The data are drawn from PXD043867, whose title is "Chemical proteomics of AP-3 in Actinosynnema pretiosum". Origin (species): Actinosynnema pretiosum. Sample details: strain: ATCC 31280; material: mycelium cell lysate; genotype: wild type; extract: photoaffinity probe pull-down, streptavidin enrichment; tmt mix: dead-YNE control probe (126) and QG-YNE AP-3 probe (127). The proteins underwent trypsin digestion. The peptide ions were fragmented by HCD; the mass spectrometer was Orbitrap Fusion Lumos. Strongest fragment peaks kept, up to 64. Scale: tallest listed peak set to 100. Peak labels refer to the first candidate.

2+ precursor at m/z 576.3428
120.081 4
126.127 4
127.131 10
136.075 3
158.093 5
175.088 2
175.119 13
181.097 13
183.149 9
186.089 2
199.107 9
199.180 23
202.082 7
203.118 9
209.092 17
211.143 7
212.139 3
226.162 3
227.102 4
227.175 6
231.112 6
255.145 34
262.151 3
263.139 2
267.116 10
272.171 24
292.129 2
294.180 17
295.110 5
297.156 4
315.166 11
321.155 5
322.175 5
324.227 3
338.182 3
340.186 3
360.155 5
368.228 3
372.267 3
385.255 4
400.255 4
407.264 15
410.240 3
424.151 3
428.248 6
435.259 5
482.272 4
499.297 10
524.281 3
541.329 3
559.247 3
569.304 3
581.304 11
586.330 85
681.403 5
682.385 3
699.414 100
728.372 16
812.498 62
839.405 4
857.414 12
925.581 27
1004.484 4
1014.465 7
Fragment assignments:
| m/z | ion |
|---|---|
| 158.093 | y1-NH3 |
| 175.119 | y1 |
| 183.149 | int PI-CO |
| 199.107 | a2 |
| 199.180 | int II-CO |
| 202.082 | int SN |
| 209.092 | b2-H2O |
| 211.143 | int PI |
| 227.102 | b2 |
| 227.175 | int II |
| 255.145 | y2-NH3 |
| 272.171 | y2 |
| 297.156 | int ISN-H2O |
| 315.166 | int ISN |
| 322.175 | b3-H2O |
| 324.227 | int PII |
| 340.186 | b3 |
| 368.228 | y3-NH3 |
| 385.255 | y3 |
| 428.248 | int IISN |
| 435.259 | b4-H2O |
| 482.272 | y4-NH3 |
| 499.297 | y4 |
| 569.304 | y5-NH3 |
| 586.330 | y5 |
| 681.403 | y6-H2O |
| 682.385 | y6-NH3 |
| 699.414 | y6 |
| 812.498 | y7 |
| 925.581 | y8 |
Best hit: EPIIISNIPR
Chance of being right: 0.99
Modifications: none; Formula: C52H90N14O15; Error: +0.0 ppm; Bonds covered: 8 of 9; Protein match: Isocitrate dehydrogenase [NADP] (KCV87_23585, A0AA45L3U5); Protein positions: 110-119; Taxon: Actinosynnema pretiosum; Order not shown by the fragments: E1-P2
Probable second peptide in the scan: M[+15.9949]FEFGSVYR/2 at m/z 576.26, with b2 295.110, y2 338.182, b3 424.151, y4 524.281, y5 581.304, y6 728.372, y7 857.414, y8 1004.484